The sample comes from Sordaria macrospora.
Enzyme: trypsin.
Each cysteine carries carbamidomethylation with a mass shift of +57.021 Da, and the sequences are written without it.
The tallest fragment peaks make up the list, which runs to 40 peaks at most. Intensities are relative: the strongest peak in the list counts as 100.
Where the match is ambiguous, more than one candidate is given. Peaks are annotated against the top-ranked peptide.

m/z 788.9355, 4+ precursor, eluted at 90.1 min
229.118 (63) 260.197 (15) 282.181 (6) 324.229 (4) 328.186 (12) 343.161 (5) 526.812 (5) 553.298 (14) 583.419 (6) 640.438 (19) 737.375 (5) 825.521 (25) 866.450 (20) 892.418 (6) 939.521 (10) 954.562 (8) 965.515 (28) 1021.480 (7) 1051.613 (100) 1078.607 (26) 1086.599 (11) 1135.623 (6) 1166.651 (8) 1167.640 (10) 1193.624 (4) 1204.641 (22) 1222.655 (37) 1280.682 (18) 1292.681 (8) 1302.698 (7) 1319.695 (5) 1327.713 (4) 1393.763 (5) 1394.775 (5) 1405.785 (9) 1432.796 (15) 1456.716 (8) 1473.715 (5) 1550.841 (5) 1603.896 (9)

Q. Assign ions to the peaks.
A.
y2 +LK 260.20
y5 +PLI 583.42
y6 +G 640.44
y8 +GQ 825.52
y9 +E 954.56
y10 +P 1051.61
y11 +D 1166.65
y12 +N 1280.68
y13 +I 1393.76
y15 +PI 1603.90
b2 +DL 229.12
b3 +V 328.19
b11 1193.62
b12 +V 1292.68
b13 +L 1405.79
int PII 324.23
int IND 343.16
int PIIND 553.30
y13 isotope 1394.78

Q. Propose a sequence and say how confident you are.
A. DLVPVGDRVNQVLGSPIINDPEGQGPLILK
How sure: near certain, 99%
Also possible: n/a

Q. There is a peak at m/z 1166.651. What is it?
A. Identity of m/z 1166.651: y11 - the last 11 residues (DPEGQGPLILK), charge 1+.

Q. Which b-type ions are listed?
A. b2, b3, b11, b12 and b13.

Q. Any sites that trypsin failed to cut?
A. Missed cleavage count: 1; located after R8.

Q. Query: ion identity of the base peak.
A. m/z 1051.613 is labelled y10, which refers to the last 10 residues (PEGQGPLILK), charge 1+.